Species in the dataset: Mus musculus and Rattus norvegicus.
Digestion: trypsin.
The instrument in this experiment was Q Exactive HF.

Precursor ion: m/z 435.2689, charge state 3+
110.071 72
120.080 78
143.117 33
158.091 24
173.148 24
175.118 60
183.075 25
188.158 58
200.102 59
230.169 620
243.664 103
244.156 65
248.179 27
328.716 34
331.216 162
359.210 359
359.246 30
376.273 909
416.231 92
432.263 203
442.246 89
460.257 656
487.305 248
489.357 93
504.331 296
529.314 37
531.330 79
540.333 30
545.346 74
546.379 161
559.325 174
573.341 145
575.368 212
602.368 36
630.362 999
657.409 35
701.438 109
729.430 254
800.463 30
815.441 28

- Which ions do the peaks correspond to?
    376.273 y1 +K(+229.16)
  489.357 y2 +L
  546.379 y3 +G
  359.210 b1 +(+229.16)-E
  460.257 b2 +T
  559.325 b3 +V
  630.362 b4 +A
  815.441 b6 +QG
  359.246 y1-NH3
  657.409 y4-NH3
  442.246 b2-H2O
  331.216 a1
  432.263 a2
  531.330 a3
  602.368 a4
  200.102 internal AQ
  230.169 cleaved tag

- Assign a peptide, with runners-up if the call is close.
  (+229.16)-ETVAQGLK(+229.16)
Posterior probability: 99%

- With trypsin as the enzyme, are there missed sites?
  No, none.

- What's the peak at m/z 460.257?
  The m/z 460.257 peak is b2, meaning the first 2 residues (ET), charge 1+.